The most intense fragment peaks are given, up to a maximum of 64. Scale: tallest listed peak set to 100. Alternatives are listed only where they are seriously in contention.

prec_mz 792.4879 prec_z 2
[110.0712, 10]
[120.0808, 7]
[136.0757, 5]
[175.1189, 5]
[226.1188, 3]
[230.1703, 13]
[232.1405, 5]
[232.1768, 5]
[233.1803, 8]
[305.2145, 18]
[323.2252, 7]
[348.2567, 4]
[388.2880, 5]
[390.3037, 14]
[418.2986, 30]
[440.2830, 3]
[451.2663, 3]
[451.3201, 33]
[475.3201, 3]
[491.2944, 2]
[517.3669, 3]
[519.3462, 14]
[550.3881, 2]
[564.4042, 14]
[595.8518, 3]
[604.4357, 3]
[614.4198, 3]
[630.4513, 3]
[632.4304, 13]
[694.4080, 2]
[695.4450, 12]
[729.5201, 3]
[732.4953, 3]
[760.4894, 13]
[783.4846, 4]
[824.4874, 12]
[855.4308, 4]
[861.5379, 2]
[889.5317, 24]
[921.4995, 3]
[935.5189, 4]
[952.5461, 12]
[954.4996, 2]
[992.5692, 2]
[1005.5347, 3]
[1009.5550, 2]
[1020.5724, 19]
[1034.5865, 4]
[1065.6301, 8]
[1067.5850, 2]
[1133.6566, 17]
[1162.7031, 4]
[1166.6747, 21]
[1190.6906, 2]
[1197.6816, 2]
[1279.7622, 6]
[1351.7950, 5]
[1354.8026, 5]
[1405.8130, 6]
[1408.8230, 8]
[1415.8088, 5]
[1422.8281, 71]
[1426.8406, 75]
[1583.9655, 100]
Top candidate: [TMTpro]-ITLQEMLK[TMTpro]
How sure: 99%
Other candidates: none
Elemental formula: C59[13C]14H128N12[15N]4O19S
Error: -0.1 ppm
Share of listed intensity explained: 55%
Backbone bonds with an ion: 7 of 7
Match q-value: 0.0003
Neutral mass: 1582.961 Da
Order not fixed by the main ion series: none
Assigned peaks: 305.2145 whole tag; 390.3037 a(1); 418.2986 b(1); 451.3201 y(1); 519.3462 b(2); 564.4042 y(2); 604.4357 a(3); 614.4198 b(3)-H2O; 632.4304 b(3); 695.4450 y(3); 732.4953 a(4); 760.4894 b(4); 783.4846 parent-H2O++; 824.4874 y(4); 861.5379 a(5); 889.5317 b(5); 935.5189 y(5)-NH3; 952.5461 y(5); 1020.5724 b(6); 1065.6301 y(6); 1133.6566 b(7); 1166.6747 y(7); 1583.9655 parent
Likely also present: [TMTpro]-IVIVPSLNPDGR (2+), giving 175.1189 y(1); 232.1405 y(2); 517.3669 b(2); 630.4513 b(3); 729.5201 b(4); 855.4308 y(8); 954.4996 y(9); 1067.5850 y(10)

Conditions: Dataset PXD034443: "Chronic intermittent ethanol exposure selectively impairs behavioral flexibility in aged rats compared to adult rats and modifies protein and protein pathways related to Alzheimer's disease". The sample material stems from Rattus norvegicus. Sample conditions: material: hippocampus; time: aged (70 weeks old at start); tmt mix: ethanol gavage and water gavage rats; fraction: 15. Protease used: trypsin. Source instrument: Q Exactive HF.